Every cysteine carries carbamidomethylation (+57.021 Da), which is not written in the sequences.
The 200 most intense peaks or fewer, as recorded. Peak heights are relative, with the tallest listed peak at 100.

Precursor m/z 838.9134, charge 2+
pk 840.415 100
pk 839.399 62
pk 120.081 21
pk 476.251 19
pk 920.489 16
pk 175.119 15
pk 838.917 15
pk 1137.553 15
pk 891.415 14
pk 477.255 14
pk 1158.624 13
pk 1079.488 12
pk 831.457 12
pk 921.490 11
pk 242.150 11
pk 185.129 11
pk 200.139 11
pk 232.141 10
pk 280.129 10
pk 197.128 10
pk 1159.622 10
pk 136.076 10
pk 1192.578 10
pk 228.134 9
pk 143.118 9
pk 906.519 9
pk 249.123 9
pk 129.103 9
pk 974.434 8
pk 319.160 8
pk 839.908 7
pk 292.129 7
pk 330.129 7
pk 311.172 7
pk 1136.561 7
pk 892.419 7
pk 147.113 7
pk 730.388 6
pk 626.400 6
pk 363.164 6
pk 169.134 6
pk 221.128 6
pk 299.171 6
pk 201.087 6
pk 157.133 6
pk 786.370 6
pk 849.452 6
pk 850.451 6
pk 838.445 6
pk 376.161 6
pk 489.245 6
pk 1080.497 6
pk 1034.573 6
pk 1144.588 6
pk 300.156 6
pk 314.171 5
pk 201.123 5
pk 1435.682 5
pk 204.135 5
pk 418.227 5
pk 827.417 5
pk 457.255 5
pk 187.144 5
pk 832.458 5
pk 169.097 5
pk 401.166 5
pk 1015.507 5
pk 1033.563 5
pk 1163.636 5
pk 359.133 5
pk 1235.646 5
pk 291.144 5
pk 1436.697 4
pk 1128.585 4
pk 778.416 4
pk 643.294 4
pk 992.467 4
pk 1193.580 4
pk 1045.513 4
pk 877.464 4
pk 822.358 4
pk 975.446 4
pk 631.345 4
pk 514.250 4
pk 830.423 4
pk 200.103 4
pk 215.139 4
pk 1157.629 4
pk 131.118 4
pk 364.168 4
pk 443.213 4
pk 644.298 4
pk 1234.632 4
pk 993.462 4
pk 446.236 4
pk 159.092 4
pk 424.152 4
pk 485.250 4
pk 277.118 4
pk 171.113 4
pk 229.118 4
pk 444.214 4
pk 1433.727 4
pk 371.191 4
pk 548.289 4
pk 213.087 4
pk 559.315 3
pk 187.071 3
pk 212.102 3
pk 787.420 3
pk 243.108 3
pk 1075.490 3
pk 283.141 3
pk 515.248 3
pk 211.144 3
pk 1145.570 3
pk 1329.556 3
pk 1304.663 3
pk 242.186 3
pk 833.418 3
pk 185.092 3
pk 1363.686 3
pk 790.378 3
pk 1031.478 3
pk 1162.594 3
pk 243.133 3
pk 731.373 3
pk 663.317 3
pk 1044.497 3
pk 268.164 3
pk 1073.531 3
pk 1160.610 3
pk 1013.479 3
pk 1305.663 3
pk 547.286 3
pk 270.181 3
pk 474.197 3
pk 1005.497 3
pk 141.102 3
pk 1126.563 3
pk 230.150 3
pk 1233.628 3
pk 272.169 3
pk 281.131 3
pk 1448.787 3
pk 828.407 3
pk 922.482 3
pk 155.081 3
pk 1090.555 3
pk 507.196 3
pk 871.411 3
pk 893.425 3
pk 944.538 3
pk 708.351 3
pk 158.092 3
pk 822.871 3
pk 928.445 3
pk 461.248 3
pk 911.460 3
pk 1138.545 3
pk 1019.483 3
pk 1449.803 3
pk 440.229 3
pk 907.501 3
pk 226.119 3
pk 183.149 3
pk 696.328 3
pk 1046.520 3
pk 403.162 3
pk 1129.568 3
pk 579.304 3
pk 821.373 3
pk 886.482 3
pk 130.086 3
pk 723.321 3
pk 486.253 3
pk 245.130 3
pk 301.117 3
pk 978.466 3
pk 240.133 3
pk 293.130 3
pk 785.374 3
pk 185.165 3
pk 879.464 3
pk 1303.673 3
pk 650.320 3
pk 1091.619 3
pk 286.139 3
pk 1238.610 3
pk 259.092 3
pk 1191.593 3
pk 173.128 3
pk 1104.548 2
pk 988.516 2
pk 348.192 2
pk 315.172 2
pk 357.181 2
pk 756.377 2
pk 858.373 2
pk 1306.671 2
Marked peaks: y1-NH3 (158.09) | immonium W (159.09) | y1 (175.12) | b2 (242.15) | b3 (299.17) | a4 (457.26) | b4 (485.25) | y5 (723.32) | y7-CH4SO (827.42) | precursor^2 (838.92) | y7 (891.42) | y7 13C (892.42) | y7 13C2 (893.43) | y8 (992.47) | y8 13C (993.46) | y9 (1079.49) | y9 13C (1080.50) | y10-CH4SO (1128.59) | y10 (1192.58) | y10 13C (1193.58) | y12 (1435.68) | y12 13C (1436.70)
Possible sequences: {"LQGWLSTPAWM(ox)QSR": 0.90}
Formula: C75H113N21O21S
Calculated mass: 1675.8141 Da
Mass error: -1.1 ppm
Share of listed intensity explained: 13%
Precursor neutral mass: 1675.812 Da

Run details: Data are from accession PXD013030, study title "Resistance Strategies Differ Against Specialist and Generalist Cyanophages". Conditions of this sample: organism: Synechococcus; treatment: cyanophage infection. The proteins underwent trypsin digestion. Fragmentation by HCD; spectra measured on Q Exactive.